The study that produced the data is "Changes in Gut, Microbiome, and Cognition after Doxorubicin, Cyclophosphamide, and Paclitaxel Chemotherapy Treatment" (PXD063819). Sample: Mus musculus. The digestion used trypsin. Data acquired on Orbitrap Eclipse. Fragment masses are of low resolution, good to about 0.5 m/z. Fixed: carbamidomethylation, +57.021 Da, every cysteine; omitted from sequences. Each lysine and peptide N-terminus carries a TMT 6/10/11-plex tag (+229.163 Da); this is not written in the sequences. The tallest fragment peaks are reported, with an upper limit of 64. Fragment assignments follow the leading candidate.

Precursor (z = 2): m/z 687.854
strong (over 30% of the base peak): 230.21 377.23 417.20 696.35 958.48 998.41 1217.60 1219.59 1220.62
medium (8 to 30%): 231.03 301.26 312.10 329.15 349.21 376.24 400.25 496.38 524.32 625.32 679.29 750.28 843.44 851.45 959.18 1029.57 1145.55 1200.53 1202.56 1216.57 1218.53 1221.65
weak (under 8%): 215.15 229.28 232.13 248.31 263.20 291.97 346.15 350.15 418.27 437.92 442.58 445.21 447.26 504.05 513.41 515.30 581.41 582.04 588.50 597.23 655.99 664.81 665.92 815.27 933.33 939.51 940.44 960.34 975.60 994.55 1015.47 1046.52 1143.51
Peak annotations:
m/z 232.13: y_2 +GR
m/z 346.15: y_3 +N
m/z 417.20: y_4 +A
m/z 679.29: y_6 +FD
m/z 750.28: y_7 +A
m/z 851.45: y_8 +T
m/z 998.41: y_9 +F
m/z 377.23: b_1 +F
m/z 524.32: b_2 +F
m/z 625.32: b_3 +T
m/z 696.35: b_4 +A
m/z 843.44: b_5 +F
m/z 958.48: b_6 +D
m/z 1029.57: b_7 +A
m/z 1143.51: b_8 +N
m/z 1200.53: b_9 +G
m/z 215.15: y_2-NH3
m/z 329.15: y_3-NH3
m/z 400.25: y_4-NH3
m/z 515.30: y_5-NH3
m/z 940.44: b_6-H2O
m/z 349.21: a_1
m/z 496.38: a_2
m/z 418.27: y_4 13C
Sequence: FFTAFDANGR 0.99
Bond coverage: 9 of 9 | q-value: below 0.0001 | Organism: Mus musculus | Stretches of unproven order: none